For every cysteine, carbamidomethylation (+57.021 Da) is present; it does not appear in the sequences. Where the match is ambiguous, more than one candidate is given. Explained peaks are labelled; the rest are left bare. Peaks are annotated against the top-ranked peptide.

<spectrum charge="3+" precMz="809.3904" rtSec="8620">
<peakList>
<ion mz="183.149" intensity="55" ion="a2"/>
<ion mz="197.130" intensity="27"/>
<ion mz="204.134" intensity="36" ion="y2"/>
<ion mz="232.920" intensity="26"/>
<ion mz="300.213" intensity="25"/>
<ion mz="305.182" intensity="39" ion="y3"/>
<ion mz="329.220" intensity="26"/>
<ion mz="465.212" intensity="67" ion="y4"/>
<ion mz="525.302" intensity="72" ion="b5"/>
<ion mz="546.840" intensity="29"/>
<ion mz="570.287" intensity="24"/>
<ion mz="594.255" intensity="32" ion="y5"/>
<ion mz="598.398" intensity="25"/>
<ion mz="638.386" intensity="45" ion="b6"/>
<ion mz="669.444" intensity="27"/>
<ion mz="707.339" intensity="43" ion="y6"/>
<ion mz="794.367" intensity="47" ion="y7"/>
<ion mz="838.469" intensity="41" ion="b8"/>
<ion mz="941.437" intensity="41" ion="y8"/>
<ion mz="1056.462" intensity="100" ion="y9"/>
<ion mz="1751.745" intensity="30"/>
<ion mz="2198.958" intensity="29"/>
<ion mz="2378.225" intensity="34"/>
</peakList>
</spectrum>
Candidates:
1. PISQVLAEMTSGGVDFSLECTGK (prob. 0.99)
Mods: only the fixed ones; Formula: C103H168N26O37S2; Monoisotopic mass: 2425.1505 Da; Intensity explained: 67%; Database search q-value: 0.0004; Protein: Alcohol dehydrogenase 1-like (LOC115566408, A0A671WYC0); Taxon: Sparus aurata; Residues whose order the peaks leave open: P1-V5, A7-E8, M9-V14, G22-K23

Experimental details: The sample comes from Sparus aurata. Recorded for this sample: material: liver; trial: net handling; time: 45 days. The peptides come from proteins digested with trypsin. Source instrument: Q Exactive.